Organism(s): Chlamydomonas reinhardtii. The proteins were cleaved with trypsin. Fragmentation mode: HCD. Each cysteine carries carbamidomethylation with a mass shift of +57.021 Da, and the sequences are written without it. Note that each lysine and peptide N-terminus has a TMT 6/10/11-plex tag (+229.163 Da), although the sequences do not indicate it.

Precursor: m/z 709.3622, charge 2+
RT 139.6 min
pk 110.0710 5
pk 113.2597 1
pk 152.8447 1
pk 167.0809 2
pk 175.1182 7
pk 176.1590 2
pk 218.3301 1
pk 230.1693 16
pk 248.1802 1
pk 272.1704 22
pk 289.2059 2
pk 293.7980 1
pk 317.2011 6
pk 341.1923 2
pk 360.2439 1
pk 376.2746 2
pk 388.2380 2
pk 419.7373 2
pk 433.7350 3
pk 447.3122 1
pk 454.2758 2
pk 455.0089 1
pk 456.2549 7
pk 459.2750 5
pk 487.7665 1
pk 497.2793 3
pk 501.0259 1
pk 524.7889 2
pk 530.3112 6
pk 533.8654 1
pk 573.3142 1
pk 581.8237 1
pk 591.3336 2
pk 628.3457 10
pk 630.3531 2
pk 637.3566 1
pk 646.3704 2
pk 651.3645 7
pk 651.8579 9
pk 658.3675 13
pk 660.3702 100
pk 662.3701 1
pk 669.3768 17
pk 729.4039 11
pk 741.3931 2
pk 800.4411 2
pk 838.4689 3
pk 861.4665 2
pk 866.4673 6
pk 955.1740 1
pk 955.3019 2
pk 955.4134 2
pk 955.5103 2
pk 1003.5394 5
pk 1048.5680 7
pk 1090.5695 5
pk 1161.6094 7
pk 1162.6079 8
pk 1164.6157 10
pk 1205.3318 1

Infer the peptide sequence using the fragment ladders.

The precursor has m/z 709.3622 and charge 2+, which gives a neutral mass of 1416.710 Da.

For the b series, read from the N-terminus and start from a proton (1.007):
b1 317.2011: +316.1938 = S with the terminal +229.16
b2 388.2380: +71.0369 = A
b3 459.2750: +71.0370 = A
b4 530.3112: +71.0362 = A
b5 658.3675: +128.0563 = Q
b6 729.4039: +71.0364 = A
b7 866.4673: +137.0634 = H
From the final b ion to the whole peptide (MH+ minus water): 533.24 = a gap that this step does not resolve

From these steps alone: SAAAQAH[gap 533.24].

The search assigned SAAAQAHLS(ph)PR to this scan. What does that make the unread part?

Gap 533.24 -> LS(ph)PR (533.236)
The whole peptide comes to 1416.708 Da, against 1416.710 measured.

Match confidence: confident, 99%
Ions assigned:
precursor-H3PO4 2+ 660.37
y2 272.17
cleaved tag 230.17
b5 658.37
b6 729.40
y1 175.12
b9-H3PO4 1048.57
b1 317.20
b7 866.47
b4 530.31
immonium H 110.07
b3 459.28
y10-H3PO4 1003.54
a7 838.47
b7 2+ 433.74
b2 388.24
a1 289.21
b9-H3PO4 2+ 524.79
y4-H3PO4 454.28
y8-H3PO4 861.47
y3-H3PO4 341.19
y5-H3PO4 591.33
y6-H3PO4 662.37
b10-H3PO4 2+ 573.31
a2 360.24